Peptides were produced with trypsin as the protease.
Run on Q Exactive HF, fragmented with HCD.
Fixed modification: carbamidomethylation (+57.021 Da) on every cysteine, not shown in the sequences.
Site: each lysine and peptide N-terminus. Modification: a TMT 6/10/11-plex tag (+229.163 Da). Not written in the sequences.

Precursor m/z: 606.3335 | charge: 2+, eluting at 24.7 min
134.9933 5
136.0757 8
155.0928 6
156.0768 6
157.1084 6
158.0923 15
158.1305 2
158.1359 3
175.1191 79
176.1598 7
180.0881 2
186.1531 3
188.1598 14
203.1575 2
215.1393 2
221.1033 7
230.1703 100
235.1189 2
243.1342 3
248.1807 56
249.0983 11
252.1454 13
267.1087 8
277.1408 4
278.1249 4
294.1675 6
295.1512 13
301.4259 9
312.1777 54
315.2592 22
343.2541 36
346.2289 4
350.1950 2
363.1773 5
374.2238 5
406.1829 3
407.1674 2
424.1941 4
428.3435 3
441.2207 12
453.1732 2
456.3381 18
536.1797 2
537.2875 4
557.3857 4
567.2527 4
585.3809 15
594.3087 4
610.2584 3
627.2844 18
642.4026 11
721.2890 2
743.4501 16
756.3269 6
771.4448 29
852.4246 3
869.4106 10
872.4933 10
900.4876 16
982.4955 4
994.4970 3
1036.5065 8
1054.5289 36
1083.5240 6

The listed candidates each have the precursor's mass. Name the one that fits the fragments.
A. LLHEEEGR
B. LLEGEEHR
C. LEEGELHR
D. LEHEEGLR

It's B: LLEGEEHR. Count of matched b and y ions: 5 for A, 12 for B, 5 for C and 3 for D.

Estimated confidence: 0.99
Interpreted peaks: 157.1084 [y1-H2O]; 158.0923 [y1-NH3]; 175.1191 [y1]; 215.1393 [int. LE-CO]; 230.1703 [tag ion]; 243.1342 [int. LE]; 249.0983 [int. EH-H2O]; 267.1087 [int. EH]; 294.1675 [y2-H2O]; 295.1512 [y2-NH3]; 312.1777 [y2]; 315.2592 [a1]; 343.2541 [b1]; 424.1941 [y3-NH3]; 428.3435 [a2]; 441.2207 [y3]; 453.1732 [int. GEEH]; 456.3381 [b2]; 557.3857 [a3]; 585.3809 [b3]; 610.2584 [y5-NH3]; 627.2844 [y5]; 642.4026 [b4]; 743.4501 [a5]; 756.3269 [y6]; 771.4448 [b5]; 869.4106 [y7]; 872.4933 [a6]; 900.4876 [b6]